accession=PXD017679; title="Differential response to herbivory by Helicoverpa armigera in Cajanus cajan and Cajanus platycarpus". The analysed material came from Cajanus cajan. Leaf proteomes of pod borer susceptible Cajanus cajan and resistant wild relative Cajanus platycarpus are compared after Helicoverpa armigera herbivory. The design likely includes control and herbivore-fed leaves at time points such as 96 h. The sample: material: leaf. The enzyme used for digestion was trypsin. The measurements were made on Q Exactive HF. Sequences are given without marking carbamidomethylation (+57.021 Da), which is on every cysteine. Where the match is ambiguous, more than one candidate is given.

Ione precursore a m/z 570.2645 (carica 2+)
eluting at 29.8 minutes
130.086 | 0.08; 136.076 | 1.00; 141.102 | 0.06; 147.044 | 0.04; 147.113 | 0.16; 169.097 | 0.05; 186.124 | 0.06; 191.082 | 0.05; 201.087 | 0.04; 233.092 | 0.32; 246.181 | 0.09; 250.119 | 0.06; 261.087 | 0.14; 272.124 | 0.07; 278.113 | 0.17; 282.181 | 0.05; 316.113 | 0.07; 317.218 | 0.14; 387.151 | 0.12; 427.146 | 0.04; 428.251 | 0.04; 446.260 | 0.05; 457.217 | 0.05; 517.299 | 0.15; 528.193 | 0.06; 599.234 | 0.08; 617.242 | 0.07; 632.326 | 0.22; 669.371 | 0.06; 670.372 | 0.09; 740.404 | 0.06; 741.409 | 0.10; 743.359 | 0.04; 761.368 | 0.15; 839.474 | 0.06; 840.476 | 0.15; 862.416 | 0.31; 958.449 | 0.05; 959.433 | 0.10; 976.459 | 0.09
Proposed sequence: YNTEDAEAVK - secure, 99%
Calculated mass: 1138.5142 Da; Error: +0.2 ppm; Taxon: Cajanus cajan; Neutral mass: 1138.514 Da; Order taken from the database: none
Annotated peaks: 130.086 (y1-NH3); 136.076 (immonium Y); 147.113 (y1); 201.087 (internal AE); 246.181 (y2); 250.119 (a2); 261.087 (b2-NH3); 272.124 (internal AEA); 278.113 (b2); 316.113 (internal EDA); 317.218 (y3); 387.151 (internal DAEA); 428.251 (y4-H2O); 446.260 (y4); 517.299 (y5); 632.326 (y6); 743.359 (y7-H2O); 761.368 (y7); 862.416 (y8); 958.449 (y9-H2O); 959.433 (y9-NH3); 976.459 (y9)